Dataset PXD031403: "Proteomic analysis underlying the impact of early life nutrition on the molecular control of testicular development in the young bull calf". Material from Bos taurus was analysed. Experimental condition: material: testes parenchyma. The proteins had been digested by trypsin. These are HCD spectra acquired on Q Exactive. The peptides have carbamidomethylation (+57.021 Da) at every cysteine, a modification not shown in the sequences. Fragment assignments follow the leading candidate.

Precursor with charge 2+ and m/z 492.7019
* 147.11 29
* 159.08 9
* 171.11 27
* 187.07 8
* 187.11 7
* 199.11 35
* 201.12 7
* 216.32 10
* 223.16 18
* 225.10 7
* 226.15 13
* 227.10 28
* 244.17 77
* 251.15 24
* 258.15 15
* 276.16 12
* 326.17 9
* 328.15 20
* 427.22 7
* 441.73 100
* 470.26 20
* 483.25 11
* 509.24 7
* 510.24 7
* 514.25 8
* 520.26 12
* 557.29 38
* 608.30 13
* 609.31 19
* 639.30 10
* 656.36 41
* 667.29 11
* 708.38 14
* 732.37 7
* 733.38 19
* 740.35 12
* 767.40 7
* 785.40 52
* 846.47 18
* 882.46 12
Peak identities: 147.11 = y(1) +K, 520.26 = y(5), 667.29 = y(6) +M[Oxidation], 187.07 = b(2) +DA, 187.11 = y(2)-NH3, 159.08 = a(2)
Top candidate: DAMM[Oxidation]AMNGK (0.85)
Monoisotopic mass: 983.3875 Da | Precursor error: +1.8 ppm | Explained intensity: 9% | Bond coverage: 4 of 8 | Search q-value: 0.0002 | Species: Bos taurus | Order taken from the database: D1-A2, A5-G8
Looks chimeric with: TPEVSPEPK, 2+, precursor 492.26. Ions: 199.11 = b(2), 244.17 = y(2), 328.15 = b(3), 470.26 = y(4), 514.25 = b(5), 557.29 = y(5), 656.36 = y(6), 740.35 = b(7), 785.40 = y(7), 882.46 = y(8)